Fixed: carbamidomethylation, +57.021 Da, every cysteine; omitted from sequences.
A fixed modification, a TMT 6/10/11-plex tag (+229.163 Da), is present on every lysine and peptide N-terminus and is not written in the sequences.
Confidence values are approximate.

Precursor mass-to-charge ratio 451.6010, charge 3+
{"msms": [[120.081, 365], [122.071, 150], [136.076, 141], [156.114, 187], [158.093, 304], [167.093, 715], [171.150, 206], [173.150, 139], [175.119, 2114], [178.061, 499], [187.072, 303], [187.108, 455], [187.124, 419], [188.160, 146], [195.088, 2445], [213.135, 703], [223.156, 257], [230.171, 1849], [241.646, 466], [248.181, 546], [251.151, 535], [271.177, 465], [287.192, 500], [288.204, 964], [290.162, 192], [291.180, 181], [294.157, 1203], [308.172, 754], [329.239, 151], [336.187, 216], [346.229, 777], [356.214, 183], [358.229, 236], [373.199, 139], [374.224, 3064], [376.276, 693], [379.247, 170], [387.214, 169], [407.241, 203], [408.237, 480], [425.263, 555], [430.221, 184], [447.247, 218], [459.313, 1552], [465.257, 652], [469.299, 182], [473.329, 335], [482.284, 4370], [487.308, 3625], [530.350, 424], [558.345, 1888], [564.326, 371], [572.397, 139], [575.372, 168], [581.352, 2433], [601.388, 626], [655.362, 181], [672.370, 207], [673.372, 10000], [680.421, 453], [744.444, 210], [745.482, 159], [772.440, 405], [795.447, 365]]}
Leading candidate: GSLADVVGHLR (99%)
Error: +2.7 ppm; Bonds covered: 10 of 10; Protein match: Regulating synaptic membrane exocytosis protein 1 (Rims1, Q99NE5); Location: 476-486; Protein's organism: Mus musculus; Measured neutral mass: 1351.781 Da; Order not shown by the fragments: none
Annotated peaks: y1-NH3+ at 158.093 | int. GH-CO at 167.093 | y1+ at 175.119 | int. AD at 187.072 | int. GH at 195.088 | y3++ at 213.135 | int. HL-CO at 223.156 | cleaved tag at 230.171 | y4++ at 241.646 | int. HL at 251.151 | y2-NH3+ at 271.177 | b1+ at 287.192 | y2+ at 288.204 | y5++ at 291.180 | int. VGH at 294.157 | int. GHL at 308.172 | a2+ at 346.229 | b2-H2O+ at 356.214 | b2+ at 374.224 | int. VGHL at 407.241 | y3-NH3+ at 408.237 | y3+ at 425.263 | a3+ at 459.313 | y4-NH3+ at 465.257 | b3-H2O+ at 469.299 | y4+ at 482.284 | b3+ at 487.308 | a4+ at 530.350 | b4+ at 558.345 | y5-NH3+ at 564.326 | y5+ at 581.352 | b5-H2O+ at 655.362 | b5+ at 673.372 | y6+ at 680.421 | a6+ at 744.444 | b6+ at 772.440 | y7+ at 795.447

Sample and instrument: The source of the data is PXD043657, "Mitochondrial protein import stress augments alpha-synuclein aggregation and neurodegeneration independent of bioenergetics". The sample is from Mus musculus. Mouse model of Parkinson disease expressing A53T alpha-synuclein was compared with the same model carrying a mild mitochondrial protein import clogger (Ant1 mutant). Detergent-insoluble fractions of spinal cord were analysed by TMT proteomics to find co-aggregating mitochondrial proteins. Sample conditions: material: spinal cord, Triton X-100 insoluble fraction; extract: 0.5% Triton X-100 insoluble fraction. Proteolytic enzyme: trypsin. Tandem mass spectra were obtained on Orbitrap Fusion Lumos.